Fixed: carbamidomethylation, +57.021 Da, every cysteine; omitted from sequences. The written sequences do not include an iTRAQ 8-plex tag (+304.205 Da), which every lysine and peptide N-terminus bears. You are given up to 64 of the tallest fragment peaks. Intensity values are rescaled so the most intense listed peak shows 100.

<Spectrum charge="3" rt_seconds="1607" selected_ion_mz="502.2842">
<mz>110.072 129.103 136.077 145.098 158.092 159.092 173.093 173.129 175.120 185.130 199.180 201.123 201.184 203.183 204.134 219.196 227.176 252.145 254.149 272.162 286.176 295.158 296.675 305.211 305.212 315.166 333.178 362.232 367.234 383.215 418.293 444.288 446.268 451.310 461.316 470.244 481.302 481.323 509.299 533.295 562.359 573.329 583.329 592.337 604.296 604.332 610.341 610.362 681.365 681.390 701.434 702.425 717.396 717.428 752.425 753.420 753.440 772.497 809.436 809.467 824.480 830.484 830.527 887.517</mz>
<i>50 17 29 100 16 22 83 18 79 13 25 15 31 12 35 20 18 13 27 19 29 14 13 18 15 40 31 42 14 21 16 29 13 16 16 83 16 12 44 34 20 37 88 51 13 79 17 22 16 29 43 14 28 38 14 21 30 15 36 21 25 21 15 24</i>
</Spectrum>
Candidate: GFTAAGILSAHR
How sure: 99%
Formula: C60[13C]7H109N20[15N]O18; Theoretical neutral mass: 1503.8465 Da; Mass error: -10.4 ppm; Protein match: Pyrroline-5-carboxylate reductase (PYCR2, A0ABI7WP24); Position in protein: 18-29; Taxon: Felis catus
Peaks accounted for:
m/z 110.072: H immonium
m/z 158.092: y1-NH3
m/z 175.120: y1
m/z 254.149: internal LSA-H2O
m/z 272.162: internal LSA
m/z 305.212: cleaved tag
m/z 362.232: b1
m/z 383.215: y3
m/z 470.244: y4
m/z 481.302: a2
m/z 509.299: b2
m/z 583.329: y5
m/z 592.337: b3-H2O
m/z 610.341: b3
m/z 681.390: b4
m/z 752.425: b5
m/z 753.440: y7
m/z 809.436: b6
m/z 824.480: y8

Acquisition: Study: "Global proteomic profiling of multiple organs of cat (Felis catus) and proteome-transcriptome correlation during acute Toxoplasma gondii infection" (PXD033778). Species of origin: Felis catus. Sample conditions: time: 7 days post-infection. The proteins had been digested by trypsin. These spectra were measured on TripleTOF 5600.